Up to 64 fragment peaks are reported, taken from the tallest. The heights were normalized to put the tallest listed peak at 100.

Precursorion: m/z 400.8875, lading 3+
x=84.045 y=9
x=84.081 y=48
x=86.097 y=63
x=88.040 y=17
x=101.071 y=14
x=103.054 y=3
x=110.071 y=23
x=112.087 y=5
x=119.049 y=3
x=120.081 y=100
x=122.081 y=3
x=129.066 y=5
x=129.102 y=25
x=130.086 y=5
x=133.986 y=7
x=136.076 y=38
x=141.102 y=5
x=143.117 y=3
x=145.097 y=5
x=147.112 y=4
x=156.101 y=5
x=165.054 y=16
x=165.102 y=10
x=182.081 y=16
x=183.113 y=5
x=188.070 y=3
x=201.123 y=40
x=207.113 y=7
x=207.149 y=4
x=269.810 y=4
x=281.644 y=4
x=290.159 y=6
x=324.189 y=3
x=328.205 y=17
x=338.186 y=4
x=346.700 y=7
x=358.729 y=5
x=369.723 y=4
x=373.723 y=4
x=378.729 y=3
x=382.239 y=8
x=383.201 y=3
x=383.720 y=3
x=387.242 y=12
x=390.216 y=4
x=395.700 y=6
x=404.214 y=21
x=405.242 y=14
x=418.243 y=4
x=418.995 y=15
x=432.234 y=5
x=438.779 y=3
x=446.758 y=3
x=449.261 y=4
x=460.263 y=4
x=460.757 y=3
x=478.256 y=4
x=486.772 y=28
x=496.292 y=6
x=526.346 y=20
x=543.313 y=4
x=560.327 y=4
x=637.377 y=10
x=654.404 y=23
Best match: DLHRERIVY
Reliability: near certain, 99%
Other candidates: none close
Elemental formula: C53H85N17O15
Calculated monoisotopic mass: 1199.6411 Da
Precursor mass error: -0.4 ppm
Explained intensity: 37%
Bond coverage: 6 of 8
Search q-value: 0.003
Source protein: G protein-coupled receptor kinase 6 (GRK6, P43250)
Protein positions: 301-309
Labelled peaks: 182.081 y(1), 418.243 y(6)^2, 486.772 y(7)^2, 543.313 y(8)^2, 404.214 b(6)^2, 460.757 b(7)^2, 478.256 y(7)-NH3^2, 395.700 b(6)-NH3^2, 88.040 a(1), 201.123 a(2), 84.045 imm E-H2O, 86.097 imm L/I, 110.071 imm H, 112.087 imm R-NH3, 136.076 imm Y

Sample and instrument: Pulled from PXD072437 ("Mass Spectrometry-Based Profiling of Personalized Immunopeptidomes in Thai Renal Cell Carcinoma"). Organism: Homo sapiens. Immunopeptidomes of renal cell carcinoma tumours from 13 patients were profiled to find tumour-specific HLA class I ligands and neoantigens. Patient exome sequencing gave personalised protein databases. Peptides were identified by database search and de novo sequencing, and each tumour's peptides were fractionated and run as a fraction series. Sample conditions: material: kidney tumour tissue; clinical group: renal cell carcinoma; extract: HLA class I immunopeptides (W6/32 immunoprecipitation); fraction: 1. No protease was used to prepare these peptides. Measured on Q Exactive HF.